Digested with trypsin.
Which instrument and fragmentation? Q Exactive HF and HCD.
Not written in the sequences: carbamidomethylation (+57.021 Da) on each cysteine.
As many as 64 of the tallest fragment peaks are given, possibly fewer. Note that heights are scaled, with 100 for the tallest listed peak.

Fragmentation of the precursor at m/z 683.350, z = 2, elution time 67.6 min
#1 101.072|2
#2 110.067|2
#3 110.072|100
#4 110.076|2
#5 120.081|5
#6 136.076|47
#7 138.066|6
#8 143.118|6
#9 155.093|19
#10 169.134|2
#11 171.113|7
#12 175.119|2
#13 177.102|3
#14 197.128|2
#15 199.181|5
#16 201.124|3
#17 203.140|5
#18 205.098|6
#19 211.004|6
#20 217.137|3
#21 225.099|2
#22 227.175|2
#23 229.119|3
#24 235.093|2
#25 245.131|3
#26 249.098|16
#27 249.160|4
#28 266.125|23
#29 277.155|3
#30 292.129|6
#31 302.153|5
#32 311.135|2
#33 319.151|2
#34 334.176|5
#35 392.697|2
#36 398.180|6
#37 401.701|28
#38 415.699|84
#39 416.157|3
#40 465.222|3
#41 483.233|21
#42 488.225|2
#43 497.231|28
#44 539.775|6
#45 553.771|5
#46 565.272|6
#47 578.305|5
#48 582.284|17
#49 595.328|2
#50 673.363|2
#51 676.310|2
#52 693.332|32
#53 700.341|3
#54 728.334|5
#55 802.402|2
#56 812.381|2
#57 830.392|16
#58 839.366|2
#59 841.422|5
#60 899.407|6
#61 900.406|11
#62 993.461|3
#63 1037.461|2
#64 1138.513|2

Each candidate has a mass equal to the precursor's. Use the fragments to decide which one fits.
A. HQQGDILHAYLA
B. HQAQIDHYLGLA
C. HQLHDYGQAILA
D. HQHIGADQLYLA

(B)

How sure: 0.99
Peak identities:
- H immonium, 110.072
- b7++, 415.699
- Y immonium, 136.076
- b6+, 693.332
- b8++, 497.231
- b2+, 266.125
- b10++, 582.284
- b2-NH3+, 249.098
- b7+, 830.392
- int LG, 171.113
- int LG-CO, 143.118
- b9++, 553.771
- y2+, 203.140
- b5+, 578.305
- int YLG, 334.176
- int YL-CO, 249.160
- int ID-CO, 201.124
- int DHY, 416.157
- b4+, 465.222
- int ID, 229.119
- b8+, 993.461
- int YL, 277.155
- b3-H2O+, 319.151
- Q immonium, 101.072
- a7+, 802.402
- b7-H2O+, 812.381
- b6-NH3+, 676.310
- b8-H2O++, 488.225
- y6+, 673.363